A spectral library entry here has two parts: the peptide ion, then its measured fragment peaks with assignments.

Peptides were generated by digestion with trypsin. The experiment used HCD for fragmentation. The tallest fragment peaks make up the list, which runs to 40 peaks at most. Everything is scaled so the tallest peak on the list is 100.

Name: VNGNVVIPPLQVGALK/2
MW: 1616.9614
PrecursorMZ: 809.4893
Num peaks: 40
214.118 3 b2
226.118 2
229.093 3
271.140 4 b3
286.114 4 int NGN
340.161 3
368.156 4 b4-NH3
370.208 2 int GNVV
385.183 11 b4
388.255 2 y4
422.203 4
436.255 3 int PPLQ
439.230 6
450.198 4
456.256 4 a5
467.225 11 b5-NH3
484.251 11 b5
487.324 2 y5
521.272 2
535.323 3 int PPLQV
538.298 3
549.266 2
566.293 6 b6-NH3
580.309 4
583.319 4 b6
597.335 4
651.382 2
663.382 3
679.377 3 b7-NH3
696.404 3 b7
702.368 2
776.466 6
794.476 2
825.519 4 y8
904.560 3
922.571 100 y9
1035.655 22 y10
1065.533 4
1134.723 20 y11
1233.791 3 y12
Reliability: 0.99

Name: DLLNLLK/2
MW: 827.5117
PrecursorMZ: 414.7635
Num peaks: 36
88.039 3 a1
129.102 5 y1-H2O
130.086 4 y1-NH3
138.091 1
141.102 4
147.113 12 y1
156.102 4
178.316 3
178.322 2
183.113 9
184.097 2
199.180 4 int LL-CO
200.139 4 int LN-CO
201.123 100 a2
211.107 2 b2-H2O
227.175 1 int LL
228.134 30 int LN
229.118 12 b2
242.186 2 y2-H2O
260.197 16 y2
296.197 3
313.223 2
323.208 1
324.191 2 b3-H2O
341.218 30 int LLN
342.202 1 b3
373.281 8 y3
409.281 2
426.307 2
454.302 3 int LLNL
456.245 1 b4
470.297 4 y4-NH3
487.323 15 y4
583.380 2 y5-NH3
600.407 44 y5
723.475 1
Reliability: 0.98

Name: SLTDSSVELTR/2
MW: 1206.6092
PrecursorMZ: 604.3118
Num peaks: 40
120.081 4
129.102 3
148.508 2
171.076 3
173.128 77 a2
175.119 7 y1
178.317 14
189.087 3 int TD-CO
201.123 29 b2
217.082 10 int TD
218.096 4
228.134 6
229.118 4 int VE
242.150 4
246.090 14
246.144 6
276.166 6 y2
302.171 7 b3
304.114 3 int TDS
359.174 11
359.228 3
373.135 3
389.251 9 y3
495.248 8 y9-H2O++
518.293 18 y4
551.790 3 y10-H2O++
586.299 3
595.306 12 parent-H2O++
617.361 15 y5
704.393 25 y6
747.895 2
773.414 3 y7-H2O
791.425 50 y7
888.440 2 y8-H2O
906.451 45 y8
963.471 3
977.578 3
989.487 8 y9-H2O
1007.499 100 y9
1017.480 4
Reliability: 0.99

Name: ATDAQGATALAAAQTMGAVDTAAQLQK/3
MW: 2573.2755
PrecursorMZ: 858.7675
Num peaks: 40
178.319 36
185.128 11 int AL
200.103 15 int AQ
270.108 12 b3-H2O
283.140 11
288.119 19 b3
298.212 13
359.156 22 b4
388.255 18 y3
486.243 18
487.215 24 b5
499.287 11 y4-NH3
516.314 16 y4
521.761 14
556.308 11
587.350 25 y5
615.273 13 b7
624.803 12
658.388 20 y6
671.833 11
759.436 29 y7
769.347 15 b9-H2O
787.358 14 b9
874.462 73 y8
882.430 12 b10-H2O
900.441 20 b10
953.467 13 b11-H2O
971.478 20 b11
973.530 51 y9
1042.514 18 b12
1044.566 22 y10
1101.588 100 y11
1113.552 12 b13
1232.627 35 y12
1246.595 25
1247.596 50
1248.597 58
1318.633 20
1319.636 24
1333.675 33 y13
Reliability: 0.99